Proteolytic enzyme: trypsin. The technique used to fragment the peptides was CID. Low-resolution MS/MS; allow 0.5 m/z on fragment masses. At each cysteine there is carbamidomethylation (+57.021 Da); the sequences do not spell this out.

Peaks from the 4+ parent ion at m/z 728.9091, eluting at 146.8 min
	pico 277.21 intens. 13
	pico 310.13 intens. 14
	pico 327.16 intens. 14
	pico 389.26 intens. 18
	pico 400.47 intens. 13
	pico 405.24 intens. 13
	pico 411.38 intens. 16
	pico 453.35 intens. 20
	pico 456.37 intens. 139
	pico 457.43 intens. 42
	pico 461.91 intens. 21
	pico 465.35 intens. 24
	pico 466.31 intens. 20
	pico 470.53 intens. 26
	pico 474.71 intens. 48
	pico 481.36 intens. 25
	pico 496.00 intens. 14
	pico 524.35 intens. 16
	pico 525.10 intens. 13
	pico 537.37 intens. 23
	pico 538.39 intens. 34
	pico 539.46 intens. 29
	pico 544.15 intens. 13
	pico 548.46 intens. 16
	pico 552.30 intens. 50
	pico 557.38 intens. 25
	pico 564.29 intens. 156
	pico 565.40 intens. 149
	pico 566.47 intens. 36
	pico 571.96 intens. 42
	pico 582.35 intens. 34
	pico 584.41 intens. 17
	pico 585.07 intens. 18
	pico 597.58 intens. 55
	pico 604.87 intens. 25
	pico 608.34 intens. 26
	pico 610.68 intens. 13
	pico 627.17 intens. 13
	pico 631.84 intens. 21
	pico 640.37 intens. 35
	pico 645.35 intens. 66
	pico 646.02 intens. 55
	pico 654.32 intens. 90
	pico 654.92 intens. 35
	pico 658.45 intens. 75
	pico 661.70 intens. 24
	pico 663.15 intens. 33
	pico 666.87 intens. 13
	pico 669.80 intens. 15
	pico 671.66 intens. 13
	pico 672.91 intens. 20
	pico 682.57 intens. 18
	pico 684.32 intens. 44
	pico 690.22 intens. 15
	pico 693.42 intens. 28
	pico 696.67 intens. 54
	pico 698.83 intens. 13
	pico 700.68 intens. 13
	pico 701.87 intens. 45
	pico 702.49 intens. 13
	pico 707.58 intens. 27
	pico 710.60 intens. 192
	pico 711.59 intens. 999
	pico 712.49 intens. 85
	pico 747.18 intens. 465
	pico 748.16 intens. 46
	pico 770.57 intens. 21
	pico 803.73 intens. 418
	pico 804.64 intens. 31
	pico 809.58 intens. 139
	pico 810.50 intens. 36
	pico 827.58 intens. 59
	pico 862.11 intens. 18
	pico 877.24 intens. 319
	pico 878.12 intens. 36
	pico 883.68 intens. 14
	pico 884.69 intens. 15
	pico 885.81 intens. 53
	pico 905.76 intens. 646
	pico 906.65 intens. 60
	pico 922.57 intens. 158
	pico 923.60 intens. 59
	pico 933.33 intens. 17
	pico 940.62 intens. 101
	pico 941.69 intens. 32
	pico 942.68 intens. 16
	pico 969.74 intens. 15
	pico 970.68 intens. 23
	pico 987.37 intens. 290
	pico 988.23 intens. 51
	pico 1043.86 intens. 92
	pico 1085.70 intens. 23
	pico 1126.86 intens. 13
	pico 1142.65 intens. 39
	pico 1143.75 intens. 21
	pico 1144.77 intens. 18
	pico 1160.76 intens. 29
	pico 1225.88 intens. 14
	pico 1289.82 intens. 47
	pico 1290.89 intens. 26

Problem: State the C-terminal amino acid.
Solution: It is lysine (K).

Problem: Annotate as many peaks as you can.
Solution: y7 770.57 | y10++ 564.29 | y13++ 711.59 | y14++ 747.18 | y15++ 803.73 | y16++ 877.24 | y17++ 905.76 | y18++ 987.37 | y19++ 1043.86 | b7 827.58 | b8 940.62 | b10 1160.76 | b11++ 654.32 | b7-H2O 809.58 | b8-H2O 922.57 | b10-H2O 1142.65 | b12++ or b6-H2O 710.60 | b7-H2O isotope 810.50 | b8-H2O isotope 923.60 | b8 isotope 941.69 | b10-H2O isotope 1143.75

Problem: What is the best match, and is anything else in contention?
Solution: EEAERLVIYGFLAPVVNELPIEGVKK
Est. probability: 99%

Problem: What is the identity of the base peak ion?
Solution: The peak at m/z 711.59 is assigned to y13++, which represents the last 13 residues (PVVNELPIEGVKK), charge 2+.